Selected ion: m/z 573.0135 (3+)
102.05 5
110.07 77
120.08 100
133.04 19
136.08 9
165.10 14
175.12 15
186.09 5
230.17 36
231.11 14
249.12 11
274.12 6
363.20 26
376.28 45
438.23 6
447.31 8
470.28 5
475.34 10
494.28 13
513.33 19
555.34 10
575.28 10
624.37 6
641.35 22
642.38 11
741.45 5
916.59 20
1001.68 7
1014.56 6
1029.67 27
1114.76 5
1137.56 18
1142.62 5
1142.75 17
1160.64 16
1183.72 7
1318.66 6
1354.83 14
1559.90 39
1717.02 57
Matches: {"(tmt)-SLK(tmt)ELIPDTSR": "very high, 99%"}
PTMs: a TMT 6/10/11-plex tag on the N-terminus and a TMT 6/10/11-plex tag on K3 | Cleavages seen: 5 of 10 | From protein: Nuclear cap-binding protein subunit 3 (NCBP3, Q53F19) | Organism: Homo sapiens | Observed mass: 1716.019 Da
Fragment ions:
* 102.05 = immonium E
* 175.12 = y1
* 230.17 = cleaved tag
* 363.20 = y3
* 575.28 = y5
* 916.59 = b4
* 1001.68 = a5
* 1029.67 = b5
* 1114.76 = a6
* 1142.75 = b6
* 1354.83 = b8
* 1717.02 = p

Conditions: Biological source: Homo sapiens. Biopsies lysed in 8 M urea, homogenized, reduced/alkylated, trypsin digested, TMT-11plex labelled and pooled; offline reverse-phase fractionation (discovery cohort); TiO2 phosphopeptide enrichment; Easy nLC 1200 nanoflow LC on Q Exactive HF-X, HCD; MaxQuant search. Sample details: material: esophageal biopsy; multiplexed: Barrett's esophagus, paired adjacent normal and non-Barrett's control biopsies. The sample was digested using trypsin. MS instrument: Q Exactive HF-X. Processing: isotope clusters collapsed and converted to charge 1; other peaks left as measured.